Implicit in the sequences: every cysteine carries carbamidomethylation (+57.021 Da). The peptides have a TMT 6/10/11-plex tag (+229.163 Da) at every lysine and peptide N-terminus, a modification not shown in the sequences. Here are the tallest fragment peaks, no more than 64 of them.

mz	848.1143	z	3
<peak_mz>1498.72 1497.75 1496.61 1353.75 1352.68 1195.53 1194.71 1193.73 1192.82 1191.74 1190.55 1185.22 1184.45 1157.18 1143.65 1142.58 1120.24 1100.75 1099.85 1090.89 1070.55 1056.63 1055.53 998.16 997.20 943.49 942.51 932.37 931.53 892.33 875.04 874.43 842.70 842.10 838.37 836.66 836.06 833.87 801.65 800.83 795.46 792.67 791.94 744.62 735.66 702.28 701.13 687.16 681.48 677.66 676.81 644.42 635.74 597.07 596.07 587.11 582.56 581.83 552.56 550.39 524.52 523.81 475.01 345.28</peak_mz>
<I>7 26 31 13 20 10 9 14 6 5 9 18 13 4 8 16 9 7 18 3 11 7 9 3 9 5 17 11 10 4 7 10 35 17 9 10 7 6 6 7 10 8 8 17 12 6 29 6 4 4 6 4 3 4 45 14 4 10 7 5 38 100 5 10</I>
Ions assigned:
y4 550.39
y6 795.46
y7 942.51
y8 1055.53
y9 1142.58
y11 1352.68
y11++ 676.81
y13 1496.61
y17++ 1099.85
b1 345.28
b5++ 523.81
b7 1190.55
b7++ 596.07
b8++ 644.42
b9++ 701.13
b10++ 744.62
b11++ 800.83
b12++ 874.43
b14++ 997.20
b15++ 1070.55
b16++ 1120.24
b17++ 1184.45
b11-H2O++ 791.94
b4 or b13++ 931.53
precursor-H2O+++ 842.10
y7 isotope 943.49
y8 isotope 1056.63
y9 isotope 1143.65
b7 isotope 1191.74
y11 isotope 1353.75
y13 isotope 1497.75
Putative peptide: DKQTDGSPLSLFNMFVER
Estimated probability: 0.99
Also possible: none close
Modified residues: only the fixed ones
Theoretical neutral mass: 2541.3303 Da
Error: -3.6 ppm
Matched intensity: 63%
Cleavages seen: 12 of 17
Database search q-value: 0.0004
Residues whose order the peaks leave open: K2-D5, G6-S7, N13-M14

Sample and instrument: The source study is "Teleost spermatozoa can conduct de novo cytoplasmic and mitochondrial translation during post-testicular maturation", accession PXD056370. The analysed material came from Sparus aurata. Digested with trypsin. Fragmentation method: CID. Fragment masses are of low resolution, good to about 0.5 m/z.